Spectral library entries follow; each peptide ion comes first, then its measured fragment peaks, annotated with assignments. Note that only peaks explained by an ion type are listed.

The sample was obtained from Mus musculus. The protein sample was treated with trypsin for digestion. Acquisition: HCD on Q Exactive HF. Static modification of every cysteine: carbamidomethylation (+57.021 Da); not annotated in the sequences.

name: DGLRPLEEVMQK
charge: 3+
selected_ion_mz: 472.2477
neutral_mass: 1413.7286
mz: [129.102, 130.086, 145.060, 147.112, 173.055, 257.159, 258.143, 275.171, 406.209, 424.230, 442.238, 505.280, 624.384, 634.320, 652.380, 781.420, 910.462]
intensity: [100, 35, 18, 57, 14, 29, 70, 27, 45, 13, 31, 20, 19, 19, 21, 18, 16]
assignment: ["y1-H2O", "y1-NH3", "a2", "y1", "b2", "y2-H2O", "a3", "y2", "y3", "b4-H2O", "b4", "y4", "a6", "y5", "b6", "b7", "b8"]
Probability: 99%

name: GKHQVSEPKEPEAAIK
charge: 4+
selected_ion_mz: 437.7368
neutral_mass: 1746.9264
mz: [129.102, 130.086, 147.112, 186.123, 260.196, 298.138, 305.173, 314.685, 331.233, 355.198, 369.176, 379.209, 402.271, 451.238, 491.782, 628.363, 766.380]
intensity: [100, 39, 44, 14, 9, 13, 10, 8, 7, 9, 14, 10, 12, 7, 8, 23, 7]
assignment: ["y1-H2O", "y1-NH3", "y1", "b2", "y2", "internal PEA", "b3-H2O", "y6 2+", "y3", "internal EPK", "internal PEAA", "y7 2+", "y4", "b4", "y9 2+", "y6", "b7"]
Probability: 99%

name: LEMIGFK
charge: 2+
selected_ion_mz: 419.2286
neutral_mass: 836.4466
mz: [120.081, 129.102, 130.086, 147.112, 215.138, 243.134, 294.181, 302.153, 351.201, 464.285, 595.320, 724.364]
intensity: [100, 36, 12, 27, 28, 13, 9, 9, 26, 12, 20, 14]
assignment: ["immonium F", "y1-H2O", "y1-NH3", "y1", "a2", "b2", "y2", "internal MIG", "y3", "y4", "y5", "y6"]
Probability: 99%